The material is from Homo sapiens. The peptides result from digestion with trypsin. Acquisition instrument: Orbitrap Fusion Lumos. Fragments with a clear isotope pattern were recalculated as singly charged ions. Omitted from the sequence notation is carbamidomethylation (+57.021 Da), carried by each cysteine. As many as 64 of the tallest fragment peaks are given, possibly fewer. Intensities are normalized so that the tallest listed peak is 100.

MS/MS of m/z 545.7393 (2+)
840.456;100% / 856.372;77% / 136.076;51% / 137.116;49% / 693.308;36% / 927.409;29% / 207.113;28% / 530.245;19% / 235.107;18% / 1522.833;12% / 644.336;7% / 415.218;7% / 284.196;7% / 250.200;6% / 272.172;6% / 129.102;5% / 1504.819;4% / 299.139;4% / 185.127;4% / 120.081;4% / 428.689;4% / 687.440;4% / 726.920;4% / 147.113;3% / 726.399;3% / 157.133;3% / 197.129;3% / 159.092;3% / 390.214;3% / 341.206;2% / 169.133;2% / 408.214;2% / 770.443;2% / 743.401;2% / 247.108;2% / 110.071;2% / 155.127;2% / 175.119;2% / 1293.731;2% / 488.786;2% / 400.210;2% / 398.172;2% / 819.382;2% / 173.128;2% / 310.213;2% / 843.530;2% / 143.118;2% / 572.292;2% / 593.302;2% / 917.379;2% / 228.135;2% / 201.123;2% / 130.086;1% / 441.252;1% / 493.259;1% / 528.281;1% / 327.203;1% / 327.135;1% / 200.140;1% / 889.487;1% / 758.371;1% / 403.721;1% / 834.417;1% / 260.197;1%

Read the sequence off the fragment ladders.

Precursor neutral mass is 1089.464 Da (m/z 545.7393, charge state 2+).

y series, read from the C-terminus, beginning at water plus a proton (19.018):
y1 185.127: +166.109 = R(+10.01)
y3 415.218: +230.091 = possibly E + T, or M + V (order not shown)
y4 530.245: +115.027 = D
y5 693.308: +163.063 = Y
y6 856.372: +163.064 = Y
y7 927.409: +71.037 = A
How far from the last y ion to MH+? 163.06 = Y

The b series goes from the N-terminus, and its starting value is a proton (1.007):
b2 235.107: +234.100 = possibly A + Y, or F + S, or H + P (order not shown)
b3 398.172: +163.065 = Y

Reading, N- to C-terminus: YAYYD[230.091 Da]R[+10.0083] (unresolved stretches are given as masses).

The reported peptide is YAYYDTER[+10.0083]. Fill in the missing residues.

230.091 Da is TE, whose residues add up to 230.090.
Peptide mass: 1089.464 Da (calculated).

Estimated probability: 0.99
Peak annotations: 856.372 is y6; 136.076 is imm Y; 693.308 is y5; 927.409 is y7; 207.113 is a2; 530.245 is y4; 235.107 is b2; 415.218 is y3; 299.139 is internal-YY-CO; 185.127 is y1; 428.689 is y6 2+; 398.172 is b3; 327.135 is internal-YY